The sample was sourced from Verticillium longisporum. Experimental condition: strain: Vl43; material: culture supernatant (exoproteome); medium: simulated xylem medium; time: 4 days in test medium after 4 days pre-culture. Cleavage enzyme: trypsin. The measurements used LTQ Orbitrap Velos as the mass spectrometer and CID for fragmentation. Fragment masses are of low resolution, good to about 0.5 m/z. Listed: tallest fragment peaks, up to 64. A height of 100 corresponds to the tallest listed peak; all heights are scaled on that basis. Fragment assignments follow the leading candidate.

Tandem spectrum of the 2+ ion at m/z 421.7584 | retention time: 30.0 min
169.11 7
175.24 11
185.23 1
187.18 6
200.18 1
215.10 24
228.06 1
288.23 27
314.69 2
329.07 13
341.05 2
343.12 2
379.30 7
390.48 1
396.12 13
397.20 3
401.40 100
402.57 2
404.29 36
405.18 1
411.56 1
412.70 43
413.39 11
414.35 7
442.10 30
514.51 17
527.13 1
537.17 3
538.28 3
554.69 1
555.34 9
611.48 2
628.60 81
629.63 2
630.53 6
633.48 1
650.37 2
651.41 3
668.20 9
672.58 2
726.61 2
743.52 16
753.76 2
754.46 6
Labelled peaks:
ion	m/z
y(1)	175.24
y(2)	288.23
y(3)	401.40
y(4)	514.51
y(5)	628.60
y(5)++	314.69
y(6)	743.52
b(2)	215.10
b(3)	329.07
b(4)	442.10
b(5)	555.34
b(6)	668.20
b(6)-H2O	650.37
b(6)-NH3	651.41
a(2)	187.18
precursor-H2O++	412.70
y(3) isotope	402.57
y(5) isotope	629.63
Putative IDs:
* VDNIILR (prob. 0.99)
Elemental formula: C37H67N11O11
Monoisotopic mass: 841.5022 Da
Mass error: +0.1 ppm
Bonds covered: 6 of 6
Neutral mass: 841.502 Da